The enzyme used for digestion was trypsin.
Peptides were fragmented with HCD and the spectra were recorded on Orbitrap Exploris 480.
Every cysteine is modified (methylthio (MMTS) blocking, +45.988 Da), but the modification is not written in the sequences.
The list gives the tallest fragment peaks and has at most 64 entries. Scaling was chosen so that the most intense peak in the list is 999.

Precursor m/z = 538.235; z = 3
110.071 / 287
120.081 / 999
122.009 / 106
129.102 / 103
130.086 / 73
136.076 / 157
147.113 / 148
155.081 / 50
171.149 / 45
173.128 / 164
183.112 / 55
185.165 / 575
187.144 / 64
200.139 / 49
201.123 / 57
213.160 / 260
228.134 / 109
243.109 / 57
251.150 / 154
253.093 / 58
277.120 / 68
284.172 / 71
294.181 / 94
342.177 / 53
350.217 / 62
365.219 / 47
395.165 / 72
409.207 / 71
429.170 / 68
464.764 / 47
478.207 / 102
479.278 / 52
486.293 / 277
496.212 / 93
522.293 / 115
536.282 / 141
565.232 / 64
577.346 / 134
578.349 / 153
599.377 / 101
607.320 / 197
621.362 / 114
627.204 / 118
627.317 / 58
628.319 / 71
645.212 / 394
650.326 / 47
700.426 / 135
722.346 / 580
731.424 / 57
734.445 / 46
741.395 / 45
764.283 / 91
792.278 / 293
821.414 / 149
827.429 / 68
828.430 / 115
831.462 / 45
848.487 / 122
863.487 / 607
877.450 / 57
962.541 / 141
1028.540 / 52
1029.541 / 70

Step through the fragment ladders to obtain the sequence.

At charge 3+, a precursor m/z of 538.235 gives a neutral mass of 1611.683 Da.

y series from the C-terminal end, starting value H2O + H+ (19.018):
y1 147.113: +128.095 = K
y2 294.181: +147.068 = F
y3 365.219: +71.038 = A
y5 536.282: +171.063 = a mass that would fit G + N
y6 607.320: +71.038 = A
y7 722.346: +115.026 = D
y8 821.414: +99.068 = V
Between the last y ion and the whole peptide (MH+): 791.28 = a gap, left open

Series: b; read from: N-terminus; start: a proton (1.007):
b2 253.093: +252.086 = a mass that would fit D + H
b4 395.165: +142.072 = perhaps A + A
b5 496.212: +101.047 = T
b6 645.212: +149.000 = C(+45.99)
b7 792.278: +147.066 = F

From these steps alone: (252.086 Da)(142.072 Da)TCFVDA(171.063 Da)AFK.

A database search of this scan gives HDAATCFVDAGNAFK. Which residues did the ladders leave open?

- HD: calculated 252.086, observed 252.086
- AA: calculated 142.074, observed 142.072
- GN: calculated 171.064, observed 171.063
Whole peptide: calculated 1611.681 Da, measured 1611.683.

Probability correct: 0.99
Fragment annotation: 110.071 [immonium H], 120.081 [immonium F], 129.102 [y1-H2O], 130.086 [y1-NH3], 147.113 [y1], 183.112 [y3++], 243.109 [internal-AGN], 253.093 [b2], 294.181 [y2], 365.219 [y3], 395.165 [b4], 478.207 [b5-H2O], 496.212 [b5], 536.282 [y5], 607.320 [y6], 627.204 [b6-H2O], 645.212 [b6], 722.346 [y7], 764.283 [a7], 792.278 [b7], 821.414 [y8]